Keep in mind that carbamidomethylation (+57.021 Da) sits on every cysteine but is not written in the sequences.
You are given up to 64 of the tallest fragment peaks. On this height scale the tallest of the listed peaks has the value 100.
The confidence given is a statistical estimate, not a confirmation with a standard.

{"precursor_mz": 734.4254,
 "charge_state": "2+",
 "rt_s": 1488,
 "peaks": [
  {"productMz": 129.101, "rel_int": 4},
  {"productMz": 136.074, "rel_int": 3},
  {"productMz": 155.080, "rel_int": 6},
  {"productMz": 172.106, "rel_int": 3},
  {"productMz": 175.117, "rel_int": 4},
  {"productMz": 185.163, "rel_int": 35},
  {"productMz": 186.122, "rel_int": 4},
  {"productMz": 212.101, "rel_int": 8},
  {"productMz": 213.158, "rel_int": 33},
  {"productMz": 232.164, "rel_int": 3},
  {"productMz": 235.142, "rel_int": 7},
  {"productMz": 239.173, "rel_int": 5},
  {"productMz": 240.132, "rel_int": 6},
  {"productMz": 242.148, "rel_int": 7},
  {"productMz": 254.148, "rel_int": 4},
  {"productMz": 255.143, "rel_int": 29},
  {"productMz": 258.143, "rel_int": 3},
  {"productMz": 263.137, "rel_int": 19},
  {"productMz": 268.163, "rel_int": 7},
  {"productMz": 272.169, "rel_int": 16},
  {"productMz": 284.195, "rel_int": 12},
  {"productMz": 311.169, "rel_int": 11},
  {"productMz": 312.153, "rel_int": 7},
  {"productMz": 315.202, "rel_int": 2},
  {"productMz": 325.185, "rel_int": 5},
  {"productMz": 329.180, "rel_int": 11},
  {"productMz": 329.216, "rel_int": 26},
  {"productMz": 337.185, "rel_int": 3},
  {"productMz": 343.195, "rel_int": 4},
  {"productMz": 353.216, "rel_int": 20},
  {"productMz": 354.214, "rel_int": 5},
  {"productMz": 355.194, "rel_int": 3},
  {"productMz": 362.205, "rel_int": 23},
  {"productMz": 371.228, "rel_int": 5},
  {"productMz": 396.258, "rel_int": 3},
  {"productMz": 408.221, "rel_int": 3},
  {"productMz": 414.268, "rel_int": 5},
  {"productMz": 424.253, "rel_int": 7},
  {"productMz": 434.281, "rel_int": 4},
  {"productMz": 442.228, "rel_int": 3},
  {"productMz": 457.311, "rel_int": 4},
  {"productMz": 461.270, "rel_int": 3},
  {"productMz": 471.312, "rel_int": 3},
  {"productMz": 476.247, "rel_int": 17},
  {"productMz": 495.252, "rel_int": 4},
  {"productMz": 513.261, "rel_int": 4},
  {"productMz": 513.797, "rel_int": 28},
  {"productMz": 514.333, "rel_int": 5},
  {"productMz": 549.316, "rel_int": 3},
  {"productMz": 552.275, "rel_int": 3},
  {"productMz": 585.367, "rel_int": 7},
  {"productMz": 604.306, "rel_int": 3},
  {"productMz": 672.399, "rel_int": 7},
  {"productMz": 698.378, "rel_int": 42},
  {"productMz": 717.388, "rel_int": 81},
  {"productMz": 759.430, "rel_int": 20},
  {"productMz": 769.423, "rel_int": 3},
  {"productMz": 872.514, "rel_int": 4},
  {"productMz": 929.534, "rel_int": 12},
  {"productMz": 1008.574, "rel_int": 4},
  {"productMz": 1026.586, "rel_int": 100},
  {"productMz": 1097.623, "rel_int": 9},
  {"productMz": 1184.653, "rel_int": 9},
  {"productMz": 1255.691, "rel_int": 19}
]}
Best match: no confident match
Neutral mass: 1466.836 Da

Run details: This one is from Flavobacterium johnsoniae UW101. Proteolysis was carried out with trypsin. The data come from Orbitrap Fusion Lumos.